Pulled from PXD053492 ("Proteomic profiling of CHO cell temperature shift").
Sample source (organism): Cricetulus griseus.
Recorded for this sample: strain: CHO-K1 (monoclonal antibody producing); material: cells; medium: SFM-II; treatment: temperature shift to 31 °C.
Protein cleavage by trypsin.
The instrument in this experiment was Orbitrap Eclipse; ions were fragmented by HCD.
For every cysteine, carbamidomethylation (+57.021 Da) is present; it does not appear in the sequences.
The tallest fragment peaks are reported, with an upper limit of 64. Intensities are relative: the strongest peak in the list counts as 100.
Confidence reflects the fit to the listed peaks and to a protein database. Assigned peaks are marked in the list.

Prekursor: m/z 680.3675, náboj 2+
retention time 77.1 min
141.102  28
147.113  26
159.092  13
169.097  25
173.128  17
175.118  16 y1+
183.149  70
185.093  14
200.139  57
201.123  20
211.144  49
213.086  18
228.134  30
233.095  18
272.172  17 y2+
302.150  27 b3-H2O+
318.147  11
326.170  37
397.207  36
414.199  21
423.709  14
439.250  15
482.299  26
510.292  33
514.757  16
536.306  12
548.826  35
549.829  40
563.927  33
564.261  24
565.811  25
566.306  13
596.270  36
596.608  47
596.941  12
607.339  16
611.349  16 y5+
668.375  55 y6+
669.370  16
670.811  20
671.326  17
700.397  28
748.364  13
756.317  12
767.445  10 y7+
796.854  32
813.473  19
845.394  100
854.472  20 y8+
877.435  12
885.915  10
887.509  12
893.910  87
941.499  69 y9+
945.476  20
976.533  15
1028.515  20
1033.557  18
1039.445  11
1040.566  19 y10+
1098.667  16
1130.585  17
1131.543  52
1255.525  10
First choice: ATFVSSVGPEIPR
Assignment confidence: 90%
PTMs: none; Calculated monoisotopic mass: 1358.7194 Da; Precursor error: +0.8 ppm; Share of listed intensity explained: 15%; Cleavages seen: 8 of 12; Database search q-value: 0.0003; Precursor neutral mass: 1358.720 Da